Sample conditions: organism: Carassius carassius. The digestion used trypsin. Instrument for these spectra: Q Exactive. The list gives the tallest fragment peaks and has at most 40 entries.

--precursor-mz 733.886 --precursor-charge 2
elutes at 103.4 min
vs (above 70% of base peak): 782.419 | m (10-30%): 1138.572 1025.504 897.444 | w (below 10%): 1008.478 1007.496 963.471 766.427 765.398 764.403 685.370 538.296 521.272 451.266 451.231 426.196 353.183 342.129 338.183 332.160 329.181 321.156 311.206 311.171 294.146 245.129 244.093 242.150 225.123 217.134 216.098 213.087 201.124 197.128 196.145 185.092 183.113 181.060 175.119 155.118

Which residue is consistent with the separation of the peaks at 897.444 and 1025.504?
Spacing 128.060 -> glutamine (Q), residue mass 128.059.

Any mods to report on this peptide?
Modifications to report: none.

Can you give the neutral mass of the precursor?
M = (m/z − 1.00728) × 2 = 1465.757 Da.

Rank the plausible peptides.
LSQLQDPFSLYR (prob. 99%)

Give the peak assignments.
175.119 = y1+, 338.183 = y2+, 451.266 = y3+, 538.296 = y4+, 685.370 = y5+, 897.444 = y7+, 1025.504 = y8+, 201.124 = b2+, 329.181 = b3+, 321.156 = y2-NH3+, 521.272 = y4-NH3+, 765.398 = y6-NH3+, 1007.496 = y8-H2O+, 1008.478 = y8-NH3+, 183.113 = b2-H2O+, 311.171 = b3-H2O+, 764.403 = b7-H2O+, 185.092 = int. DP-CO, 213.087 = int. DP, 216.098 = int. SQ, 217.134 = int. PF-CO, 242.150 = int. QL, 244.093 = int. QD, 245.129 = int. PF, 332.160 = int. PFS

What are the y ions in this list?
y1, y2, y3, y4, y5, y7 and y8.